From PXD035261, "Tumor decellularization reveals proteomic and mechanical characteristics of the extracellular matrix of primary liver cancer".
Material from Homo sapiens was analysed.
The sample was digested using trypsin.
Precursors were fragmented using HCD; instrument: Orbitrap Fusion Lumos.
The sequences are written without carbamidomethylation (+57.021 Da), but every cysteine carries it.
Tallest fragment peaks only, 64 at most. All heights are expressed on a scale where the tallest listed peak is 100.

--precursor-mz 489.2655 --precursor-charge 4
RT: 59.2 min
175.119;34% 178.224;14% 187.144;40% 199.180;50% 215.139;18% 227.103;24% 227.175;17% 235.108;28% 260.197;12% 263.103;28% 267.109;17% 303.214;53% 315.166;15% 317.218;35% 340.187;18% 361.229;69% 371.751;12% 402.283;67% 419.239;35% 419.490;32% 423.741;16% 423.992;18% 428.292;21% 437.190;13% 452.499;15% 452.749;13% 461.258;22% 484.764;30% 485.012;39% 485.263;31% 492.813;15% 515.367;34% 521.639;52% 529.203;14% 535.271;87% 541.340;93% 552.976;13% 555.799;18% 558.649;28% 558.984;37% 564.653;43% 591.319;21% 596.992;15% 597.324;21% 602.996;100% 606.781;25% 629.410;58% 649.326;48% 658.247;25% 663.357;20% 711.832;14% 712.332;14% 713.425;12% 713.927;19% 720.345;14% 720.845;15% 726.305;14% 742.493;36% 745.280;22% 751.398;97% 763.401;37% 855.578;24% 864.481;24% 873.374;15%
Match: FDEHQ[+0.9840]SKPEILNLVKR 99%
Molecular formula: C87H140N24O27; Calculated mass: 1953.0320 Da; Matched intensity: 64%; Backbone bonds with an ion: 15 of 15; Protein's organism: Homo sapiens; Precursor neutral mass: 1953.033 Da; Order not shown by the fragments: none
Explained peaks:
175.119;34%[y1] 178.224;14%[unassigned] 187.144;40%[unassigned] 199.180;50%[internal IL-CO] 215.139;18%[unassigned] 227.103;24%[internal PE] 227.175;17%[internal IL] 235.108;28%[a2] 260.197;12%[unassigned] 263.103;28%[b2] 267.109;17%[internal EH] 303.214;53%[y2] 315.166;15%[unassigned] 317.218;35%[unassigned] 340.187;18%[internal PEI] 361.229;69%[y9 3+] 371.751;12%[y6 2+] 402.283;67%[y3] 419.239;35%[unassigned] 419.490;32%[unassigned] 423.741;16%[y14 4+] 423.992;18%[y14 4+ isotope] 428.292;21%[y7 2+] 437.190;13%[b7 2+] 452.499;15%[y15 4+] 452.749;13%[y15 4+ isotope] 461.258;22%[unassigned] 484.764;30%[parent-H2O 4+] 485.012;39%[parent-NH3 4+] 485.263;31%[parent-NH3 4+ isotope] 492.813;15%[y8 2+] 515.367;34%[y4] 521.639;52%[y13 3+] 529.203;14%[b4] 535.271;87%[unassigned] 541.340;93%[y9 2+] 552.976;13%[unassigned] 555.799;18%[unassigned] 558.649;28%[unassigned] 558.984;37%[unassigned] 564.653;43%[y14 3+] 591.319;21%[unassigned] 596.992;15%[unassigned] 597.324;21%[unassigned] 602.996;100%[y15 3+] 606.781;25%[b10 2+] 629.410;58%[y5] 649.326;48%[unassigned] 658.247;25%[b5] 663.357;20%[unassigned] 711.832;14%[b12-NH3 2+] 712.332;14%[b12-NH3 2+ isotope] 713.425;12%[y12 2+] 713.927;19%[y12 2+ isotope] 720.345;14%[b12 2+] 720.845;15%[b12 2+ isotope] 726.305;14%[unassigned] 742.493;36%[y6] 745.280;22%[b6] 751.398;97%[unassigned] 763.401;37%[unassigned] 855.578;24%[y7] 864.481;24%[unassigned] 873.374;15%[b7]